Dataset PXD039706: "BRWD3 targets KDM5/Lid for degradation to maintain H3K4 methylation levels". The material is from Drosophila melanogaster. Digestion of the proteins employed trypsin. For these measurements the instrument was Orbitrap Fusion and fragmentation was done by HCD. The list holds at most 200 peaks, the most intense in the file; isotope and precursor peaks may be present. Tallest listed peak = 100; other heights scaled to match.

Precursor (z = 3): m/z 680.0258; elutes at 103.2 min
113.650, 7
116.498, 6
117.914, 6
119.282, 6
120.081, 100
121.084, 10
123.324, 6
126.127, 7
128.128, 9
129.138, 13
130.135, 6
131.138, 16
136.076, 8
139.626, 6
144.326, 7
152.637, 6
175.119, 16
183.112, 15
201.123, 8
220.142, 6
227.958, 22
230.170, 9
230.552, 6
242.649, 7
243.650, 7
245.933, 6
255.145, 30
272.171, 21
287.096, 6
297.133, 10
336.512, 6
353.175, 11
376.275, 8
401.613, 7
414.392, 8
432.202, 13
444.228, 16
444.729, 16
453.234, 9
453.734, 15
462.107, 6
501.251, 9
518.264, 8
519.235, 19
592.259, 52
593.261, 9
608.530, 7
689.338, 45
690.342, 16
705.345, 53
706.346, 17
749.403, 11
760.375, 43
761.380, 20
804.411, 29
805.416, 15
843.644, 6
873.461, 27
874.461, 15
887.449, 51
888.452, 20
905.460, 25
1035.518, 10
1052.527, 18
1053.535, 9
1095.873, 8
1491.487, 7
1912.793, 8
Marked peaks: {"175.119": "y1 +R", "272.171": "y2 +P", "432.202": "y3 +C[+57.0215]", "519.235": "y4 +S", "689.338": "y6 +GI", "760.375": "y7 +A", "873.461": "y8 +L", "592.259": "b3 +[+229.1629]-DSC[+57.0215]", "705.345": "b4 +L", "804.411": "b5 +V", "905.460": "b6 +T", "1052.527": "b7 +F", "255.145": "y2-NH3", "887.449": "b6-H2O", "183.112": "int VT-H2O", "201.123": "int VT", "120.081": "imm F", "230.170": "cleaved tag", "126.127": "reporter ion", "128.128": "reporter ion", "129.138": "reporter ion", "130.135": "reporter ion", "131.138": "reporter ion", "121.084": "imm F isotope", "593.261": "b3 isotope", "690.342": "y6 isotope", "706.346": "b4 isotope", "761.380": "y7 isotope", "805.416": "b5 isotope", "874.461": "y8 isotope", "888.452": "b6-H2O isotope", "1053.535": "b7 isotope"}
Best candidate: [+229.1629]-DSC[+57.0215]LVTFLLAGISC[+57.0215]PR
ID confidence: 0.99
Modifications: a TMT 6/10/11-plex tag on the N-terminus, carbamidomethylation on C3 and carbamidomethylation on C14; Elemental formula: C86[13C]4H149N22[15N]O26S2; Precursor error: -1.7 ppm; Intensity explained: 72%; Bonds covered: 12 of 15; From protein: Staphylococcal nuclease domain-containing protein 1 (Tudor-SN, Q9W0S7); Residues: 557-572; Order taken from the database: D1-C3, G11-I12